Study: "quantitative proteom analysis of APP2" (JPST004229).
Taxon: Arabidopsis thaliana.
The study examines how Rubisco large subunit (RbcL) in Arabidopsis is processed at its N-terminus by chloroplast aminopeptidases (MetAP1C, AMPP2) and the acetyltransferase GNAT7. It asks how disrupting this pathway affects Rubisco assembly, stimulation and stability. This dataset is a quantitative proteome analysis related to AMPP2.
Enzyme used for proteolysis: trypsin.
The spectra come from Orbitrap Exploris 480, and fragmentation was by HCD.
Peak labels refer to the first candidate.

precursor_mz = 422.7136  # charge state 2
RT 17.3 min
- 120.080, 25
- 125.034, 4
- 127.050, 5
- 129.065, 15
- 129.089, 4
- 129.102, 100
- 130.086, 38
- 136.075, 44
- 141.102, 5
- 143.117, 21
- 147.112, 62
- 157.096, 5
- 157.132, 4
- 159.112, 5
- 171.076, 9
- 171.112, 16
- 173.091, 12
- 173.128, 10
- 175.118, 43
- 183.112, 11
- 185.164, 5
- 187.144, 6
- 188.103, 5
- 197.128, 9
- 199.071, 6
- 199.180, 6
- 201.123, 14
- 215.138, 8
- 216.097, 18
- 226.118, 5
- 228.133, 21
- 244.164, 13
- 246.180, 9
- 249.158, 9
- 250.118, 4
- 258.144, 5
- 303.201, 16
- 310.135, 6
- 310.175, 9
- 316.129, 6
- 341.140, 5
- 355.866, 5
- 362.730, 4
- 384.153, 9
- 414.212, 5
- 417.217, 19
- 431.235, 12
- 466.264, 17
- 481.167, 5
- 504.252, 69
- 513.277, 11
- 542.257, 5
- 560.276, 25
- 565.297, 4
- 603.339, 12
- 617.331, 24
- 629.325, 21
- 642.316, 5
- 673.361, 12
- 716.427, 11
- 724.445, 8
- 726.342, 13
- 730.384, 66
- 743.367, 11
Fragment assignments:
147.11 y1 +K
246.18 y2 +V
303.20 y3 +G
466.26 y4 +Y
629.33 y5 +Y
743.37 y6 +N
216.10 b2 +TN
129.10 y1-H2O
130.09 y1-NH3
726.34 y6-NH3
199.07 b2-NH3
188.10 a2
384.15 int(YYG)
136.08 immonium Y
Best hit: TNYYGVK - 0.99
Theoretical neutral mass: 843.4127 Da | Precursor error: -0.0 ppm | Share of listed intensity explained: 37% | Bond coverage: 6 of 6 | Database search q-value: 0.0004 | Residues the ladder does not order: none